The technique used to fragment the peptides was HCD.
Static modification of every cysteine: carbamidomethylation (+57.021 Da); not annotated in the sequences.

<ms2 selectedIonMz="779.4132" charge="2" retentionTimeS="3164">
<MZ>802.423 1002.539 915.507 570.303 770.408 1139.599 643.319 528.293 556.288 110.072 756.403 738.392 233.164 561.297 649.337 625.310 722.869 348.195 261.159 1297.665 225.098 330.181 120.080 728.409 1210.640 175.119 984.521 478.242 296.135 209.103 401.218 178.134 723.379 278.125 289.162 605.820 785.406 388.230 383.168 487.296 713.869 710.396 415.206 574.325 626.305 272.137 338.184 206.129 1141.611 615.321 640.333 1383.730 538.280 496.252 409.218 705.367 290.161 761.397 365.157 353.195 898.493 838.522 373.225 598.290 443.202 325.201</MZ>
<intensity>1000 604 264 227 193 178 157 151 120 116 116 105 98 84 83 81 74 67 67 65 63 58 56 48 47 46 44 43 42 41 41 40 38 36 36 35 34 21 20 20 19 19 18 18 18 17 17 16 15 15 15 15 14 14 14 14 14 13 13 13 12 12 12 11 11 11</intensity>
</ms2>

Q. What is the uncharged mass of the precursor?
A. Applying (m/z − 1.00728) × 2 yields 1556.812 Da.

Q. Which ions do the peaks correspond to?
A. imm H = 110.072; imm F = 120.080; y1+ = 175.119; AH internal = 209.103; HS internal = 225.098; a2+ = 233.164; b2+ = 261.159; y2-NH3+ = 272.137; SAH-H2O internal = 278.125; y2+ = 289.162; SAH internal = 296.135; b3-H2O+ = 330.181; HSL internal = 338.184; b3+ = 348.195; SAHS internal = 383.168; y3+ = 388.230; b4-H2O+ = 401.218; AHSL internal = 409.218; FSAH internal = 443.202; y4+ = 487.296; a5+ = 528.293; b5-H2O+ = 538.280; b5+ = 556.288; y10-H2O++ = 561.297; y10++ = 570.303; y5+ = 574.325; y11++ = 605.820; a6+ = 615.321; b6-H2O+ = 625.310; y12-H2O++ = 640.333; b6+ = 643.319; y12++ = 649.337; y6+ = 705.367; y13-H2O++ = 713.869; y13++ = 722.869; a7+ = 728.409; b7-H2O+ = 738.392; b7+ = 756.403; precursor-H2O++ = 770.408; y7+ = 802.423; y8+ = 915.507; y9-H2O+ = 984.521; y9+ = 1002.539; y10+ = 1139.599; y11+ = 1210.640; y12+ = 1297.665

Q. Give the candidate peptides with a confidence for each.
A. LFSAHSLPMSVVNR
Estimated probability: 99%

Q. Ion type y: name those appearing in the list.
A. y1, y2, y3, y4, y5, y6, y7, y8, y9, y10, y11, y12 and y13.

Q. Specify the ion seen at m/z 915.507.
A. m/z 915.507: y8+, the last 8 residues (LPMSVVNR), charge 1+.

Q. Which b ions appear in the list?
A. b2, b3, b5, b6 and b7.

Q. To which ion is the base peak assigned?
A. Identity of m/z 802.423: y7+ - the last 7 residues (PMSVVNR), charge 1+.